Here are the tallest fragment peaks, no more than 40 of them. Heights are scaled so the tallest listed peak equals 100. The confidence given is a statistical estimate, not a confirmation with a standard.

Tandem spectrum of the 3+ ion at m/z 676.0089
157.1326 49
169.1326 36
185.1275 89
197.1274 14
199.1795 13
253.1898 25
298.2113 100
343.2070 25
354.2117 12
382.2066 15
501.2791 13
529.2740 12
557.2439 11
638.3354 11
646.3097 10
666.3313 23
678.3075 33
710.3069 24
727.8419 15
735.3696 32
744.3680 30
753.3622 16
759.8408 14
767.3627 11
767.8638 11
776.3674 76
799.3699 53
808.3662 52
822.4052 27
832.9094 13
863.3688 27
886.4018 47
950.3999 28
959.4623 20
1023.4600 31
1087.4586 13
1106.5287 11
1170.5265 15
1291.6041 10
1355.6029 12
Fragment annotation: 343.21 = y3+ +PAR, 863.37 = y7+, 950.40 = y8+ +S, 1087.46 = y9+ +H, 710.31 = y13++, 759.84 = y14++ +V, 808.37 = y15++ +P, 185.13 = b2+ +AL, 298.21 = b3+ +I, 799.37 = y7-CH4SO+, 886.40 = y8-CH4SO+, 1023.46 = y9-CH4SO+, 1170.53 = y10-CH4SO+, 1355.60 = y13-CH4SO+, 678.31 = y13-CH4SO++, 727.84 = y14-CH4SO++, 776.37 = y15-CH4SO++, 157.13 = a2+, 169.13 = int(PV-CO), 197.13 = int(PV), 382.21 = int(PVGGA), 529.27 = int(PVGGAF)
ID: ALILPVGGAFHSPM(ox)M(ox)EPAR
Match probability: 99%
Next best: nothing close
PTMs: oxidation on M14 and oxidation on M15; Molecular formula: C90H144N24O25S2; Protein match: Malonyl CoA-acyl carrier protein transacylase (Fjoh_1730, A5FJ54); Position in protein: 184-202; Precursor neutral mass: 2025.005 Da; Order taken from the database: A1-L2, G7-F10, P13-E16, P17-R19

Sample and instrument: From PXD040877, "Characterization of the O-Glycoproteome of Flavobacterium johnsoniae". The sample originates from Flavobacterium johnsoniae UW101. Recorded for this sample: strain: UW101; material: soluble fraction; extract: SDS-PAGE gel bands, trypsin digest. Peptides were produced with trypsin as the protease. These spectra were measured on Orbitrap Fusion Lumos.